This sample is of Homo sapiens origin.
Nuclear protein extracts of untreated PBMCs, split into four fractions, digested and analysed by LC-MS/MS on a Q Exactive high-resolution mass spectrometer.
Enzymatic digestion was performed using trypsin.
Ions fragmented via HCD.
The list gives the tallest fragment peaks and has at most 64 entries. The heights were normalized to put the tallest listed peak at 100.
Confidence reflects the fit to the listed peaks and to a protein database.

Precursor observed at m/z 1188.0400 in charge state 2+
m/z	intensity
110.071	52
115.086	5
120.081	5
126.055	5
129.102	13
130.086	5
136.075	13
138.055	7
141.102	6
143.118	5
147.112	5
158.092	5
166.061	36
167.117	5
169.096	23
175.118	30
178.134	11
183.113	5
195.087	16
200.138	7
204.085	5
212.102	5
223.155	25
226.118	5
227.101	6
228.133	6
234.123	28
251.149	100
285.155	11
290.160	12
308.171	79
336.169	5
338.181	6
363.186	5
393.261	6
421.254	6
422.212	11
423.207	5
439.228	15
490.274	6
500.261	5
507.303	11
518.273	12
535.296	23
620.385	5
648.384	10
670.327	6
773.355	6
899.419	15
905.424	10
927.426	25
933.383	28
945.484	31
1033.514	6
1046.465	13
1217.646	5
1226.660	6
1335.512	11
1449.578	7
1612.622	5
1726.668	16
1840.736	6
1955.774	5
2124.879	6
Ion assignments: y1+ +R at 175.118, y2+ +Y at 338.181, y3+ +T at 439.228, y6+ +GNY at 773.355, y7+ +C[Carbamidomethyl] at 933.383, y8+ +I at 1046.465, y11+ +NC[Carbamidomethyl]E at 1449.578, b2+ +LH at 251.149, b3+ +G at 308.171, b4+ +L at 421.254, b5+ +N at 535.296, b6+ +I at 648.384, y1-NH3+ at 158.092, b3-H2O+ at 290.160, b5-NH3+ at 518.273, a2+ at 223.155, a4+ at 393.261, a5+ at 507.303, a6+ at 620.385, internal HG at 195.087, internal LN-CO at 200.138, internal LN at 228.133, internal GLN at 285.155, internal HGLN at 422.212, imm. H at 110.071, imm. Y at 136.075
Sequence: LHGLNINYNC[Carbamidomethyl]EIC[Carbamidomethyl]GNYTYR as its M+1 isotope (good, 90%)
Mods: carbamidomethylation on C10 and carbamidomethylation on C13 | Calculated monoisotopic mass: 2373.0630 Da | Intensity explained: 58% | Protein match: Splicing factor 3A subunit 3 (SF3A3, Q12874) | Location: 399-417 | Measured neutral mass: 2374.065 Da (M+1 peak) | Residues the ladder does not order: L1-H2, N7-Y8, N9-E11, G14-Y16